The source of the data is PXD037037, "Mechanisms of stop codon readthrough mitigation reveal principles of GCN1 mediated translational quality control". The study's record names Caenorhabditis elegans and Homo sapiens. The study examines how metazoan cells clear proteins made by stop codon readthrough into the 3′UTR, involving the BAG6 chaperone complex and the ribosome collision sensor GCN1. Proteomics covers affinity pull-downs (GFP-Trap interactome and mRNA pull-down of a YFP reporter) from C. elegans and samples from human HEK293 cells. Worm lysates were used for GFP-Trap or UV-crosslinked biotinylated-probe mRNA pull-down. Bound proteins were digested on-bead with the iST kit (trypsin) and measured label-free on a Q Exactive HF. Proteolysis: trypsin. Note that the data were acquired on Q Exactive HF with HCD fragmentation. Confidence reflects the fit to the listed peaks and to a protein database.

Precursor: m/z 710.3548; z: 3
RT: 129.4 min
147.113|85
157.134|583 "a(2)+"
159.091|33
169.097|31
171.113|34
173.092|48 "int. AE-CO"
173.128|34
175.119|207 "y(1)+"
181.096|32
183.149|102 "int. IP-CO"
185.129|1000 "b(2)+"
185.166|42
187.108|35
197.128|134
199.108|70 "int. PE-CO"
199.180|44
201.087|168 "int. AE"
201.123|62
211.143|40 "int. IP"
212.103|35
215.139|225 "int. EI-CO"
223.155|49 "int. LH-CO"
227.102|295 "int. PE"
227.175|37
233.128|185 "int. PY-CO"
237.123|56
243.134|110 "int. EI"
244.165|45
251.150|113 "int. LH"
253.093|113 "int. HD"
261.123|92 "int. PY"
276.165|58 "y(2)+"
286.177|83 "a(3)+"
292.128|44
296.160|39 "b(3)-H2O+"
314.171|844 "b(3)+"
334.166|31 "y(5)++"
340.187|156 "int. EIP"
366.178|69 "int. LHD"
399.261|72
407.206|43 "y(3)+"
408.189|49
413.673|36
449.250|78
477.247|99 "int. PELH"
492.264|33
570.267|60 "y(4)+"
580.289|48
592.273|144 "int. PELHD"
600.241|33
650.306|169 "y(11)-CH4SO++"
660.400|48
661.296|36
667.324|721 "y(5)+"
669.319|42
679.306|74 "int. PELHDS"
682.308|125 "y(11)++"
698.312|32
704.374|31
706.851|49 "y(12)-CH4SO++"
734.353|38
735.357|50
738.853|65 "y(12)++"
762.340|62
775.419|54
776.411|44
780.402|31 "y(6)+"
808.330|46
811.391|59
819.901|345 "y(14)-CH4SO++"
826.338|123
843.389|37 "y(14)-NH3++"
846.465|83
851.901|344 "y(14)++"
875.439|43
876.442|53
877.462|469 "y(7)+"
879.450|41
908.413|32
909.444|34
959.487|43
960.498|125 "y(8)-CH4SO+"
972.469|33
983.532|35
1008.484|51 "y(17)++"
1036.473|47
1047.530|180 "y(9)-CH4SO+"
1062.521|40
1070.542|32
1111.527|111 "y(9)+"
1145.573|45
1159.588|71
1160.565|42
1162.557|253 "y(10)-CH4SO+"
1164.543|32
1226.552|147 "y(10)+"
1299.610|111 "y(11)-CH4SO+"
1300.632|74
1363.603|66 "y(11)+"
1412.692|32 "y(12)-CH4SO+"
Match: LAEIPELHDSM[Oxidation]PLPYMTR (confidence 0.99)
PTMs: oxidation on M11
Elemental formula: C94H149N23O29S2
Theoretical neutral mass: 2128.0333 Da
Precursor error: +4.4 ppm
Protein match: Acyl-coenzyme A oxidase acox-1.1 (acox-1.1, O62140)
Precursor neutral mass: 2128.043 Da
Order not shown by the fragments: P5-E6, S10-M11